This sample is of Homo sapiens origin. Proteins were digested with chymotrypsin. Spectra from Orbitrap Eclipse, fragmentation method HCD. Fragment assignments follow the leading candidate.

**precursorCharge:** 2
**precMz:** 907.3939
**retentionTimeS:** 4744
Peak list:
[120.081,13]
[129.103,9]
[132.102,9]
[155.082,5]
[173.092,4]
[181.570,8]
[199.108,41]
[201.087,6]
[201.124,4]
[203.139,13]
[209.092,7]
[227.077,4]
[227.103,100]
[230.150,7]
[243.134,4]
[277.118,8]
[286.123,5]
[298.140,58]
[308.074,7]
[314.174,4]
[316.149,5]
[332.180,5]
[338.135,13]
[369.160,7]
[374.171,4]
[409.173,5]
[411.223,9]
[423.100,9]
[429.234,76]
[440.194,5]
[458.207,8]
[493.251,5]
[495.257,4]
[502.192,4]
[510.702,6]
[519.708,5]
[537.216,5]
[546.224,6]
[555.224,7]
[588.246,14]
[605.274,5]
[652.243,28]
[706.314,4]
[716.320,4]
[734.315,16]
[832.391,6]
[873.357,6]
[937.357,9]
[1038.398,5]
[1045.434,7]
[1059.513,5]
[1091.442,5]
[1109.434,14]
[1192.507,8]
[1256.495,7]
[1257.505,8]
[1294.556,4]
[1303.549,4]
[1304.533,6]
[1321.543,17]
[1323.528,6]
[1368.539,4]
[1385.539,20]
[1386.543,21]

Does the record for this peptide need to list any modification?
Yes, the peptide bears oxidation on M3 and carbamidomethylation on C4.

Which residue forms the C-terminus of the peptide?
L/I, leucine or isoleucine.

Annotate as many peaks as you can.
132.10 = y1; 203.14 = y2; 332.18 = y3; 429.23 = y4; 230.15 = b2; 537.22 = b4; 652.24 = b5; 937.36 = b8; 1038.40 = b9; 519.71 = b9 2+; 1109.43 = b10; 555.22 = b10 2+; 314.17 = y3-H2O; 411.22 = y4-H2O; 588.25 = b5-CH4SO; 873.36 = b8-CH4SO; 510.70 = b9-H2O 2+; 546.22 = b10-H2O 2+; 1192.51 = b11-CH4SO; 1368.54 = b12-NH3; 286.12 = int(PGM); 298.14 = int(PEA); 374.17 = int(FEP); 423.10 = int(M(ox)C(cam)D); 458.21 = int(PGMTA); 605.27 = int(PGMTAF); 120.08 = Imm-F

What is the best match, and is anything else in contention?
TKM(ox)C(cam)DPGMTAFEPEAL
Conf.: high

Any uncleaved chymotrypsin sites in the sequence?
Cleavage did not occur after F11; the total is 1.

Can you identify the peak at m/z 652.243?
The peak at m/z 652.243 is the ion b5, which here means the first 5 residues (TKMCD), charge 1+.

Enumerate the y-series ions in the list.
y1, y2, y3 and y4.